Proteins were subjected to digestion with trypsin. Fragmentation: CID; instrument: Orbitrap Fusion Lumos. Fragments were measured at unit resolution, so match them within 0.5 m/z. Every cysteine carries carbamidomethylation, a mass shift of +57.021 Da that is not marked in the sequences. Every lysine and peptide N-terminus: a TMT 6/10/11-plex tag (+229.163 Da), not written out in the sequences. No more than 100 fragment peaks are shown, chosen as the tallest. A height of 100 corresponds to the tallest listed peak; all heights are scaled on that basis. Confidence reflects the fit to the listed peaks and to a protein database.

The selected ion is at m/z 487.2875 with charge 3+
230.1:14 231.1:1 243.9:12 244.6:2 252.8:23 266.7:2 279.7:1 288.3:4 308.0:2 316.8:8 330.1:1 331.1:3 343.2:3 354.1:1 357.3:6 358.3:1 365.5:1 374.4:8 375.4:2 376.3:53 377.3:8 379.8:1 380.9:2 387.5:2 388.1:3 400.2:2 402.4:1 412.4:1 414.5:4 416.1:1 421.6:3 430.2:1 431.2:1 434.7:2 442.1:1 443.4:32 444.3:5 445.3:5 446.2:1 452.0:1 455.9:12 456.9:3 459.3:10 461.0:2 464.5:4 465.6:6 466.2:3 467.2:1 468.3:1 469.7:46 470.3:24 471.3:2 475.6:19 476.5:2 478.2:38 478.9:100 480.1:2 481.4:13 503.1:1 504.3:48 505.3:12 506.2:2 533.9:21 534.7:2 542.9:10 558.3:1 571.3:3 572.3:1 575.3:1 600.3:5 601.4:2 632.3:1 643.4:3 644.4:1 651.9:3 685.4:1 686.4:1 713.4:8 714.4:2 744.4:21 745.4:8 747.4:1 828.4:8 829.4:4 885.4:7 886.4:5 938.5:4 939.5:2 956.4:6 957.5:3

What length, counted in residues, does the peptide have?
The peptide has 9 residues.

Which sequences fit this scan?
IEELNGAQK 0.99

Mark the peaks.
y2^2 (252.8), y4^2 (316.8), b1 (343.2), y1 (376.3), y1 13C (377.3), b6^2 (443.4), b7-H2O^2 (469.7), b7^2 (478.9), precursor-H2O^3 (481.4), y2 (504.3), y2 13C (505.3), b8-H2O^2 (533.9), b8^2 (542.9), b5 (828.4), b5 13C (829.4), b6 (885.4), b6 13C (886.4), b7-H2O (938.5), b7-H2O 13C (939.5), b7 (956.4), b7 13C (957.5)

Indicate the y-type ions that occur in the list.
y1, y2 and y4.

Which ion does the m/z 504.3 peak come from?
m/z 504.3 represents y2, namely the last 2 residues (QK), charge 1+.

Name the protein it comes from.
Carboxylic ester hydrolase (Ces2, A0A9K3Y7J9), residues 548 to 556.

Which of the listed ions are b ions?
b1, b5, b6, b7 and b8.